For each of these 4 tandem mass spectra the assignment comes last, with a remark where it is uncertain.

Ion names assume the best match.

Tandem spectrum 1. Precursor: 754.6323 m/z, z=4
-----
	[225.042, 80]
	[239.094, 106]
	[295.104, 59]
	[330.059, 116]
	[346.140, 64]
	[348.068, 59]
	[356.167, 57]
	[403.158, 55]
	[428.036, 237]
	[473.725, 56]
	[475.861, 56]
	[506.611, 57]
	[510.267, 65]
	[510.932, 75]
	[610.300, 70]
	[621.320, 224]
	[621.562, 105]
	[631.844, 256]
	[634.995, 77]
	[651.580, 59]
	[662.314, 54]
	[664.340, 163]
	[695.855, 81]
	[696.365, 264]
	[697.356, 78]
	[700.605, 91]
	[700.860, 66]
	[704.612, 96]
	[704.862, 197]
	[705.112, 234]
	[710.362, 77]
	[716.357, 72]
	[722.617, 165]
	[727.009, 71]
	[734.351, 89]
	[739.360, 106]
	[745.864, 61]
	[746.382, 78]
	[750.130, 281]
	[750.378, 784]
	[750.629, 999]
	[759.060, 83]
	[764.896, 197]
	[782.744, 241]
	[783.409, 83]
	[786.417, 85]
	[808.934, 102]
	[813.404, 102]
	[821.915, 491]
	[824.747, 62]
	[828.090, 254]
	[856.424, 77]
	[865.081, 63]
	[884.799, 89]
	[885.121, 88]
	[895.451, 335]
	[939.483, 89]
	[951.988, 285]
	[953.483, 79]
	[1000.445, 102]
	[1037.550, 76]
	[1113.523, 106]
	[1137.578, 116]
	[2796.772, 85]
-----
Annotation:
- y11++, 631.84
- y12++ +E, 696.37
- y13++ +H, 764.90
- y13+++, 510.27
- y14++ +N, 821.92
- y15++ +F, 895.45
- y16++ +L, 951.99
- y16+++, 635.00
- y20++, 1137.58
- y22+++ +HA, 828.09
- y24+++ +GI, 884.80
- y25++++ +Y, 704.61
- b10+, 1000.45
- b11+ +I, 1113.52
- y14-NH3++, 813.40
- b3-H2O+, 346.14
- b4-H2O+, 403.16
- precursor-H2O++++, 750.13
- precursor-NH3++++, 750.38
- y25++++ iso1, 704.86
- y25++++ iso2, 705.11
- precursor-NH3++++ iso1, 750.63
Putative IDs:
#1 EAYGIHASNGILFNHESPLRGETFVTR - 0.90
Precursor error: +0.1 ppm
Bonds covered: 11 of 26
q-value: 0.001
Organism: Caulobacter vibrioides

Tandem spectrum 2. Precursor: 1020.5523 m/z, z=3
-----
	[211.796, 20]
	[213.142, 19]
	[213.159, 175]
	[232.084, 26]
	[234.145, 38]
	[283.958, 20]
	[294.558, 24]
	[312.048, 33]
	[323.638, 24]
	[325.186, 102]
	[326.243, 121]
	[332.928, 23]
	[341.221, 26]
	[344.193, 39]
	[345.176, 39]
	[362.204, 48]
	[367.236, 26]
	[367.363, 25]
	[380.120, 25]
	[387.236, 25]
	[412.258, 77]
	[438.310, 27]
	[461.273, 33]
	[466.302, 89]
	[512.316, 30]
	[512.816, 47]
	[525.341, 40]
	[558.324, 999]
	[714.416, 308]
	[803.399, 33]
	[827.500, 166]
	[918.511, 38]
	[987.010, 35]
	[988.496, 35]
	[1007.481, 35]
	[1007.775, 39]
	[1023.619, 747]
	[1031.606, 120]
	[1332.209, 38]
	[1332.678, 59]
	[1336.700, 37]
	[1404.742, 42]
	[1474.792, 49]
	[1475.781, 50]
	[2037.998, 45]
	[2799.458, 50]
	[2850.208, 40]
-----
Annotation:
- y2+ +SK, 234.15
- y3+ +Q, 362.20
- y4+ +V, 461.27
- y5+ +P, 558.32
- y7+ +GV, 714.42
- y8+ +L, 827.50
- y10+ +PV, 1023.62
- y10++, 512.32
- y28++, 1332.21
- b2+ +VI, 213.16
- b3+ +I, 326.24
- b6+ +AGA, 525.34
- b11+, 918.51
- b12+ +L, 1031.61
- b17+, 1474.79
- y3-H2O+, 344.19
- y3-NH3+, 345.18
- b30-H2O++, 1404.74
- int(NLP), 325.19
- int(PVLG), 367.24
- int(PVLGV), 466.30
Putative IDs:
#1 VIIAGAGGAAHLPGM(ox)AASM(ox)TNLPVLGVPVQSK - 0.90
Precursor error: +1.4 ppm
Bonds covered: 14 of 31
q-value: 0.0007
Organism: Caulobacter vibrioides

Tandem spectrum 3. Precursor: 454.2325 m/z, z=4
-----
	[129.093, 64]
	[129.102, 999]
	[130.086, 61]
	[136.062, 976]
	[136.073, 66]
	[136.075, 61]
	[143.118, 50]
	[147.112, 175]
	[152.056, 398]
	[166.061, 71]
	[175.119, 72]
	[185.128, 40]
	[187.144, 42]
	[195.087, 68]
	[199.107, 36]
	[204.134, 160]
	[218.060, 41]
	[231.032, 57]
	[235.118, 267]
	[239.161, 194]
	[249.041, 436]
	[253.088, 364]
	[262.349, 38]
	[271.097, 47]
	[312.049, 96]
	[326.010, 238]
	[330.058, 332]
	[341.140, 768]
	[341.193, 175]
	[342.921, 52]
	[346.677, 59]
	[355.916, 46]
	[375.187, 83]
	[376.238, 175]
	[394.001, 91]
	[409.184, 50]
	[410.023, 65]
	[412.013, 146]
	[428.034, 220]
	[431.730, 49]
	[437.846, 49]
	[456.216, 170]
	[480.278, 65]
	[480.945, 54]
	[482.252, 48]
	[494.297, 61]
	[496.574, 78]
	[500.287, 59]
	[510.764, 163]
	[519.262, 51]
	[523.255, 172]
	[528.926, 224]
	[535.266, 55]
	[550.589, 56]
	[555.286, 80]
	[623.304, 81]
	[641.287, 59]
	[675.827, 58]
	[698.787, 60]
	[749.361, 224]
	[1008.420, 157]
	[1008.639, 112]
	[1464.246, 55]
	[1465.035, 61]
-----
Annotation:
- y1+ +K, 147.11
- y2+ +G, 204.13
- y3+ +H, 341.19
- y4+ +D, 456.22
- y5+ +V, 555.29
- y6++ +H, 346.68
- y7+ +G, 749.36
- y7++, 375.19
- y8++ +I, 431.73
- y9++ +T, 482.25
- y10++ +G, 510.76
- y13++ +CNI, 675.83
- y14+++ +H, 496.57
- y15+++ +P, 528.93
- y1-H2O+, 129.10
- y1-NH3+, 130.09
Putative IDs:
#1 TKPHCNIGTIGHVDHGK - 0.99
Precursor error: -2.4 ppm
Bonds covered: 13 of 16
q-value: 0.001
Organism: Caulobacter vibrioides

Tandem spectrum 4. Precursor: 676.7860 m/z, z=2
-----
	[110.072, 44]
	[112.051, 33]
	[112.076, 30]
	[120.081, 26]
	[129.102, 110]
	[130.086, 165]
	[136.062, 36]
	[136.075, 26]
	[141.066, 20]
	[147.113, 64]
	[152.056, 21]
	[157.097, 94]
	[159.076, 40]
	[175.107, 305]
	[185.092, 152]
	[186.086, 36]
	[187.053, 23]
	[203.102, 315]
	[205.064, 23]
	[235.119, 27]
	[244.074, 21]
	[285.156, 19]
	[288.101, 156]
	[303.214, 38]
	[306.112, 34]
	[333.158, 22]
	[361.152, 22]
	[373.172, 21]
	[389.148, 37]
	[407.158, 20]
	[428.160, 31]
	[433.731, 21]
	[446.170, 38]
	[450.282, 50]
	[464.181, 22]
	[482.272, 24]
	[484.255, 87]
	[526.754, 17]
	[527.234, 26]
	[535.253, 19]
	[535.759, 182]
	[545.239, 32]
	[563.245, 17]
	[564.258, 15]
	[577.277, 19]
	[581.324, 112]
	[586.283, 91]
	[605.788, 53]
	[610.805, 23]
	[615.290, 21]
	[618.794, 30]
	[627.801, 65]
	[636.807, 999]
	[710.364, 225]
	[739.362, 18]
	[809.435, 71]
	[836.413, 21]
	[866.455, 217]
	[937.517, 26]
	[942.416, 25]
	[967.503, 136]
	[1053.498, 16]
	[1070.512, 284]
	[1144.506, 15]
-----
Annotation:
- y1+ +K, 147.11
- y2+ +R, 303.21
- y3+ +F, 450.28
- y4+ +M, 581.32
- y5+ +E, 710.36
- y6+ +V, 809.44
- y7+ +G, 866.46
- y7++, 433.73
- y8+ +T, 967.50
- y8++, 484.26
- y9+ +C, 1070.51
- y9++, 535.76
- y1-H2O+, 129.10
- y1-NH3+, 130.09
- y9-H2O++, 526.75
- y10-H3PO4++, 577.28
- b2-H3PO4+, 185.09
- b3-H3PO4+, 288.10
- b4-H3PO4+, 389.15
- b5-H3PO4+, 446.17
- b6-H3PO4+, 545.24
- precursor-H3PO4++, 627.80
- int(TG-H2O), 141.07
- int(GV), 157.10
- int(TG), 159.08
- int(CT-H2O), 187.05
- int(CT), 205.06
- int(CTGV), 361.15
- int(EMFR), 564.26
- imm F, 120.08
Putative IDs:
#1 TT(ph)CTGVEMFRK - 0.50
#2 T(ph)TCTGVEMFRK - 0.40
Organism: Caulobacter vibrioides

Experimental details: Biological source: Caulobacter vibrioides NA1000. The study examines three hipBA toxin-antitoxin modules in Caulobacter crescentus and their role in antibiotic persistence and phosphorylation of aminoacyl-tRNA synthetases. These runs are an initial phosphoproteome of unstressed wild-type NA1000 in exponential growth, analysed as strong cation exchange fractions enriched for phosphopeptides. Cells lysed by pressure disruption, TCA/acetone protein precipitation, Lys-C/trypsin digestion, SCX fractionation, Fe-IMAC phosphopeptide enrichment; nano-LC C18 reversed phase, Q Exactive data-dependent MS/MS, positive mode. Digestion of the proteins employed trypsin. These are HCD spectra acquired on Q Exactive.